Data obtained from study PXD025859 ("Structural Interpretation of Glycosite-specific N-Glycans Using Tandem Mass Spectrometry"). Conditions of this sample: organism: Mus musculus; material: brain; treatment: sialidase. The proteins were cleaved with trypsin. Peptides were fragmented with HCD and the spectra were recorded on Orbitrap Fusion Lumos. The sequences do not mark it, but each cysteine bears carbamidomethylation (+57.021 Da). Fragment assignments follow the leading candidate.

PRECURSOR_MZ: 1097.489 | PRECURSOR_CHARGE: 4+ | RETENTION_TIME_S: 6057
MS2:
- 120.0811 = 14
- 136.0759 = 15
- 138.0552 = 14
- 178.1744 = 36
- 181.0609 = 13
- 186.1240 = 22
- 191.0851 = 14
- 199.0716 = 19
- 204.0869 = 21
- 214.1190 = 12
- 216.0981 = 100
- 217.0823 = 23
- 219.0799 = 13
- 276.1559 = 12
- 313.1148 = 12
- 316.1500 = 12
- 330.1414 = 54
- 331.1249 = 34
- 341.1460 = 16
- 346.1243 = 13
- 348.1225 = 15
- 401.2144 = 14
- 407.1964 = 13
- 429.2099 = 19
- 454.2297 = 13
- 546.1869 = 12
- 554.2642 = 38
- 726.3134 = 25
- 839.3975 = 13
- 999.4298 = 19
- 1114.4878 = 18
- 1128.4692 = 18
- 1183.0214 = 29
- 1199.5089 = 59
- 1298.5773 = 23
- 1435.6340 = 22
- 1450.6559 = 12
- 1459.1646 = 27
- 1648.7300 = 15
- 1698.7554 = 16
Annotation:
* 276.1559 = y2
* 407.1964 = y3
* 554.2642 = y4
* 726.3134 = y6
* 839.3975 = y7
* 999.4298 = y8
* 1128.4692 = y9
* 1199.5089 = y10
* 1298.5773 = y11
* 1435.6340 = y12
* 1114.4878 = y20²⁺
* 1183.0214 = y21²⁺
* 1459.1646 = y26²⁺
* 1648.7300 = y29²⁺
* 216.0981 = b2
* 330.1414 = b3
* 429.2099 = b4
* 1450.6559 = y26-NH3²⁺
* 199.0716 = b2-NH3
* 313.1148 = b3-NH3
* 401.2144 = a4
* 186.1240 = int. NV-CO
* 191.0851 = int. SM-CO
* 214.1190 = int. NV
* 217.0823 = int. ES
* 219.0799 = int. SM
* 316.1500 = int. SEV
* 341.1460 = int. PEN
* 346.1243 = int. ESE
* 348.1225 = int. SME
* 454.2297 = int. PENI
* 120.0811 = imm F
* 136.0759 = imm Y
Likeliest peptide: SQNVSMESEVYDTPENIVHGSGSQ[Deamidated]LFDHVAECLGDFMEK, probability 75%
Precursor neutral mass: 4385.927 Da